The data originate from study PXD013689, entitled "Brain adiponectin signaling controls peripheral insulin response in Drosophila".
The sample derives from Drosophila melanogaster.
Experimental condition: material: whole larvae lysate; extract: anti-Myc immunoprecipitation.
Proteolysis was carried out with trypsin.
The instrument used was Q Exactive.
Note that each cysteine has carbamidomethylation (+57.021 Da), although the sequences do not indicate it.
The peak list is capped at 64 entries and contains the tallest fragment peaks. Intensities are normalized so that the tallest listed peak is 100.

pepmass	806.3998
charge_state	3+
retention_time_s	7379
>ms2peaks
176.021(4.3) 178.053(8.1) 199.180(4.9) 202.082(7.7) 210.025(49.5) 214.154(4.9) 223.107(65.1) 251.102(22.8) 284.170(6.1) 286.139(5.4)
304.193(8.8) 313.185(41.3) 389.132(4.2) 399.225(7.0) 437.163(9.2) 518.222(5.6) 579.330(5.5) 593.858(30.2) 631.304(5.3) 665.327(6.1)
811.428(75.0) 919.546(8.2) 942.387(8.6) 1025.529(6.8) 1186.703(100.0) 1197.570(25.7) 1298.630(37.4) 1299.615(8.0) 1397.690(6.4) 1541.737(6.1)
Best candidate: SYADVLLNSGVTGDDVPSTELHK
Estimated confidence: 90%
Not ruled out: -
Modifications: none
Formula: C104H165N27O39
Precursor error: +0.7 ppm
Explained intensity: 51%
Backbone bonds with an ion: 9 of 22
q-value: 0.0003
Protein: Muscle-specific protein 300 kDa, isoform G (Msp300, M9MRJ4)
Location: 3667-3689
Organism: Drosophila melanogaster
Neutral mass: 2416.178 Da
Labelled peaks: internal-NS at 202.08 | a_2 at 223.11 | b_2 at 251.10 | y_2 at 284.17 | internal-ADV at 286.14 | internal-ADVL at 399.23 | b_4 at 437.16 | b_5-H2O at 518.22 | b_6-H2O at 631.30 | internal-PSTELH at 665.33 | y_7 at 811.43 | y_9 at 1025.53 | y_11 at 1197.57 | y_12 at 1298.63 | y_13 at 1397.69 | y_15 at 1541.74